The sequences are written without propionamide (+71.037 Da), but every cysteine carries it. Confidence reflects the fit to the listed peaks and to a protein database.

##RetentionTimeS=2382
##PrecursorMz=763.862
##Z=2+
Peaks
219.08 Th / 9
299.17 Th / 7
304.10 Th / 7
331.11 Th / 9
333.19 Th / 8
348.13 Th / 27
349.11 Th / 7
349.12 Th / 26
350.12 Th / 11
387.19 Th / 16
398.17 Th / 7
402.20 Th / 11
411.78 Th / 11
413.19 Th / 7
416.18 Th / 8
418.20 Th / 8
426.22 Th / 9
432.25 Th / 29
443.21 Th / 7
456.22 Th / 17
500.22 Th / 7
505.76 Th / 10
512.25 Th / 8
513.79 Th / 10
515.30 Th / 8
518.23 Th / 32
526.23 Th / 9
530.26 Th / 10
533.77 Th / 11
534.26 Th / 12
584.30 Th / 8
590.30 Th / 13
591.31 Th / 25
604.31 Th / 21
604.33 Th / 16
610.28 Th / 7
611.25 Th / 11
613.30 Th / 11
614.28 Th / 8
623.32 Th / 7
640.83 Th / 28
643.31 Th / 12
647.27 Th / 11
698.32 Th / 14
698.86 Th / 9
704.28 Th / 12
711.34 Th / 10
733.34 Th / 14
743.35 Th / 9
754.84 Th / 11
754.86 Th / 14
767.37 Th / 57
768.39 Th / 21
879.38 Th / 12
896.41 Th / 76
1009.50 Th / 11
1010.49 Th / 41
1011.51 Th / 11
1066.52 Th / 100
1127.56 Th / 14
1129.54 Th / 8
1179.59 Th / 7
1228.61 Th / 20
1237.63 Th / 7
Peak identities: y9 at 1066.52, y7 at 896.41, y6 at 767.37, b5 at 518.23, y3 at 432.25, y11^2 at 640.83, b3 at 348.13, y5 at 604.31, int(DTLG) at 387.19, precursor-H2O^2 at 754.86, y10^2 at 590.30, y7-NH3 at 879.38, y8 at 1009.50, b6-H2O at 613.30, y9^2 at 533.77, y4-NH3 at 530.26, a2 at 219.08, y10 at 1179.59, b5-H2O at 500.22
Best match: MDTLGIEYGDKER
Reliability: 99%
Molecular formula: C64H103N17O24S; Theoretical neutral mass: 1525.7083 Da; Bond coverage: 8 of 12; Organism: Homo sapiens; Neutral mass: 1525.709 Da; Peptide ends: one end was not made by the enzyme; Order taken from the database: M1-D2, G9-D10, K11-R13

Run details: Material from Homo sapiens was analysed. Conditions of this sample: material: cerebral cortex; clinical group: Alzheimer disease; extract: sarkosyl-insoluble fraction. Protease used: trypsin. The data come from timsTOF Pro.